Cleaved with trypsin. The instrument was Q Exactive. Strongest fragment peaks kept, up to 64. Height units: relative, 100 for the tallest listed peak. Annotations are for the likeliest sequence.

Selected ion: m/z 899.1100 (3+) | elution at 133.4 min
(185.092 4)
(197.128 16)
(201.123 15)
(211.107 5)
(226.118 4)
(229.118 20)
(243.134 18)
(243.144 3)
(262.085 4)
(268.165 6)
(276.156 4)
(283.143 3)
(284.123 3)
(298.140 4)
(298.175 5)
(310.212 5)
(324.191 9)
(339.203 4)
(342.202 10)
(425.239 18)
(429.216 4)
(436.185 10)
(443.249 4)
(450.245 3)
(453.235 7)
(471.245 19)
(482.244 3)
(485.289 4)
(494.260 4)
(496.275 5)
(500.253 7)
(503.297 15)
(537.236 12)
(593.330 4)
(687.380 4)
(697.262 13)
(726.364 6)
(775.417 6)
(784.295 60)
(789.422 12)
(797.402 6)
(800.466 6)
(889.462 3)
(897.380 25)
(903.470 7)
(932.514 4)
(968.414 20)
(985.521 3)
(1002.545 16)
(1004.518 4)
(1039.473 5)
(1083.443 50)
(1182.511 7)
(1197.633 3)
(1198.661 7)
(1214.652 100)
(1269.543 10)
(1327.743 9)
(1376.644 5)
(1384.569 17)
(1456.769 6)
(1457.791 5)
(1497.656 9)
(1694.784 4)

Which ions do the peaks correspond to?
185.092 [int PS], 197.128 [int PV], 201.123 [int SI], 211.107 [b2-17], 243.144 [b4-18^2], 262.085 [int C[Carbamidomethyl]T], 268.165 [int APV], 276.156 [y2], 298.175 [int PSI], 310.212 [int PVL], 339.203 [b3-17], 425.239 [int PVLD], 429.216 [int PSIM], 436.185 [y3], 485.289 [b4-18], 500.253 [int PSIMA], 503.297 [b4], 537.236 [y4], 687.380 [b6], 697.262 [y5], 784.295 [y6], 800.466 [b7], 897.380 [y7], 968.414 [y8], 985.521 [b9-17], 1002.545 [b9], 1039.473 [y19-18^2], 1083.443 [y9], 1182.511 [y10], 1198.661 [b11], 1269.543 [y11], 1384.569 [y12], 1497.656 [y13]

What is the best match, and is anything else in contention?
{"INKFPSIMAPVLDSVDAISC[Carbamidomethyl]TC[Carbamidomethyl]EK": 0.99}
Apparently also in the isolation window: EVIELPLTNPELFQR [z=2] - 229.118 [b2], 342.202 [b3], 450.245 [y3], 471.245 [b4], 789.422 [y6], 903.470 [y7], 1004.518 [y8], 1214.652 [y10], 1327.743 [y11], 1456.769 [y12]